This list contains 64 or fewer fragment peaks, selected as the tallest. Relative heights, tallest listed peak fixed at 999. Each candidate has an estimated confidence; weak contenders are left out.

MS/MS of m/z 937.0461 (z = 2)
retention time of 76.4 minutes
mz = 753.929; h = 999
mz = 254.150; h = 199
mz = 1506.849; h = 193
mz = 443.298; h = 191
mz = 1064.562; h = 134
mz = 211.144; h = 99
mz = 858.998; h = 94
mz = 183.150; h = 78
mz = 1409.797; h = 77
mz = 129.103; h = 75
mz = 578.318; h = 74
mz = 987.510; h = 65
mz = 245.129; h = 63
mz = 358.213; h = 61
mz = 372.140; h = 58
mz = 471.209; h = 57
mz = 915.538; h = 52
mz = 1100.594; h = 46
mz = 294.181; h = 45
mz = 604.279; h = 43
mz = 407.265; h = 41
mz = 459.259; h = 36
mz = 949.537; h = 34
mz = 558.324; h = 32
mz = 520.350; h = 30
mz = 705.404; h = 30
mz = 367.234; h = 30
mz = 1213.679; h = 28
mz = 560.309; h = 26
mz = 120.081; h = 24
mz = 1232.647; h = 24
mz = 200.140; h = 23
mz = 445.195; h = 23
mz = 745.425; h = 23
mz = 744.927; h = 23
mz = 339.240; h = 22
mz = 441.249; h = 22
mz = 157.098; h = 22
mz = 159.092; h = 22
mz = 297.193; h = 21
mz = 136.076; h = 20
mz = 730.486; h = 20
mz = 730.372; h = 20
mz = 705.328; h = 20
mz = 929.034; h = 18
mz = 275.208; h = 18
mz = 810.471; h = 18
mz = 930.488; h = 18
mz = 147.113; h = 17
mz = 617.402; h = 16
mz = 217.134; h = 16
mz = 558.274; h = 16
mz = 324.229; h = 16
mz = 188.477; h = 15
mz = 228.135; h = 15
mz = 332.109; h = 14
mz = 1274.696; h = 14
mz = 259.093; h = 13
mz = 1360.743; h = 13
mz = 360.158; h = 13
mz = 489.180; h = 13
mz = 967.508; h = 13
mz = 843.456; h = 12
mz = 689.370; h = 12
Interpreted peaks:
753.93 → y15^2+
254.15 → b2
1506.85 → y15
443.30 → y4
211.14 → int PL
859.00 → y17^2+
183.15 → int PL-CO
1409.80 → y14
129.10 → a1
987.51 → y10
1100.59 → y11
294.18 → int PPV
407.27 → int LPPV
558.32 → y5
520.35 → int PPVIL
705.40 → y14^2+
367.23 → b3
1213.68 → y12
200.14 → int AK
745.43 → y15-H2O^2+ isotope
744.93 → y15-H2O^2+
339.24 → a3
157.10 → b1
297.19 → int PAK
730.37 → y7
275.21 → y2
810.47 → y16^2+
930.49 → y9
147.11 → y1
617.40 → int PLPPVI
843.46 → y8
Peptide call: (+43.01)-LPLPPVILGSLGDDPAKK (very likely)
Modifications: carbamylation on the N-terminus
Molecular formula: C86H145N21O25
Calculated mass: 1872.0720 Da
Mass error: +3.0 ppm
Explained intensity: 72%
Cleavages seen: 14 of 17
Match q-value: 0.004
From protein: Cytosolic non-specific dipeptidase-like isoform X1 (LOC116307316, A0A6P8J1E9)
Precursor neutral mass: 1872.078 Da
Order not shown by the fragments: P5-V6, G12-D13, P15-A16

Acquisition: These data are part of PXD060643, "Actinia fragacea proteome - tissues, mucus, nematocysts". The specimen is from Actinia fragacea. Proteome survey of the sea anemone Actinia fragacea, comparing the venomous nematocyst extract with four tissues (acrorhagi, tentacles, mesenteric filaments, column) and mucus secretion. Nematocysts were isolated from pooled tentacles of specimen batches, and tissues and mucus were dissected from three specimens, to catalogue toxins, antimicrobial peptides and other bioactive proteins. Digestion enzyme: trypsin. The spectra come from Q Exactive HF, and fragmentation was by HCD.